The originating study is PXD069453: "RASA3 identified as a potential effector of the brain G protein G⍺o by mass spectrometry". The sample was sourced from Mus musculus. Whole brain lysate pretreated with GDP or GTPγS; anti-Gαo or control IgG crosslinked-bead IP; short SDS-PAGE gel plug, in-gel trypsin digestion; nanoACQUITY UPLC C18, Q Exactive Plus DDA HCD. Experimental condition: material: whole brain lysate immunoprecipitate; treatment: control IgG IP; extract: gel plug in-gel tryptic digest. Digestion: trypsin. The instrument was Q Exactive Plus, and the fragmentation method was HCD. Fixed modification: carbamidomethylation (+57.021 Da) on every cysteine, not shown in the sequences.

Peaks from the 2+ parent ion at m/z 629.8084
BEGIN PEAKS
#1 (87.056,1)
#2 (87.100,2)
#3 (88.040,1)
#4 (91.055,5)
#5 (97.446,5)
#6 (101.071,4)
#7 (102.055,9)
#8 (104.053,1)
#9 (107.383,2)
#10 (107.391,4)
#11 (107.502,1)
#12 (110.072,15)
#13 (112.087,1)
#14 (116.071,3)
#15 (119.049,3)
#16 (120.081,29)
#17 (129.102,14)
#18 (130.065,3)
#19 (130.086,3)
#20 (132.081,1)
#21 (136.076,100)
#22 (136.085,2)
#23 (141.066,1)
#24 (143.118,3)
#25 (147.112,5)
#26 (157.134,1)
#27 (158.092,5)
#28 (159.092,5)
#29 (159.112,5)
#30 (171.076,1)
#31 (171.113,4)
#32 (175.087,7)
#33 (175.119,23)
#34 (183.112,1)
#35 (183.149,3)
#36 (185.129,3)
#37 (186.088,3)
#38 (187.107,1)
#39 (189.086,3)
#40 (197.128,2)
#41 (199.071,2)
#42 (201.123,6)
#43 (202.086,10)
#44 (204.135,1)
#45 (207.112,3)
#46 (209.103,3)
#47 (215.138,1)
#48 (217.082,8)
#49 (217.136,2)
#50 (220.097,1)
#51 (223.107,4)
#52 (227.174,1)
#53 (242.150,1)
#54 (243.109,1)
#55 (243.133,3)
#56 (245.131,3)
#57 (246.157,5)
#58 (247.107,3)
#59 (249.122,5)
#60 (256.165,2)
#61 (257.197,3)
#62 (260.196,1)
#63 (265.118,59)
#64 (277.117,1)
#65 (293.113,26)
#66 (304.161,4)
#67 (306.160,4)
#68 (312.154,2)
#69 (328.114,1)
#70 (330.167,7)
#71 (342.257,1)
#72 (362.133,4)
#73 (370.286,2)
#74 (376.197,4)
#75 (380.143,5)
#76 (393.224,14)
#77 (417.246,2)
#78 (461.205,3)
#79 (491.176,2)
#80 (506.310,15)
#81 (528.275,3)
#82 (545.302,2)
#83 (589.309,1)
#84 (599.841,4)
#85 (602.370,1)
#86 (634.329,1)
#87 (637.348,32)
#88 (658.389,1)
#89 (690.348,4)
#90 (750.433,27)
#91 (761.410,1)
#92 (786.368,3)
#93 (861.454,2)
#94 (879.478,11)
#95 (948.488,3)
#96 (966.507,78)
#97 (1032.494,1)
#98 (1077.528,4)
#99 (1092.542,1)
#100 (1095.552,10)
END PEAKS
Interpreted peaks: Y immonium = 136.076, y8 = 966.507, a2 = 265.118, y5 = 637.348, F immonium = 120.081, y6 = 750.433, b2 = 293.113, y1 = 175.119, y4 = 506.310, y3 = 393.224, y7 = 879.478, y9 = 1095.552, E immonium = 102.055, int ES = 217.082, int SEL = 330.167, y2 = 246.157, b3 = 380.143, y1-17 = 158.092, b3-18 = 362.133, y3-17 = 376.197, int SELM = 461.205, int ES-28 = 189.086, int EL = 243.133, y8-18 = 948.488, int LM = 245.131, int LM-28 = 217.136, int SEL-18 = 312.154, int ES-18 = 199.071, b4-18 = 491.176, M immonium = 104.053, int EL-28 = 215.138, R-17 immonium = 112.087
Peptide candidates:
1. YESELMIFAR 99%
Monoisotopic mass: 1257.6064 Da; Precursor mass error: -3.3 ppm; Intensity explained: 70%; Bonds covered: 9 of 9; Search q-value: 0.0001; Order not shown by the fragments: none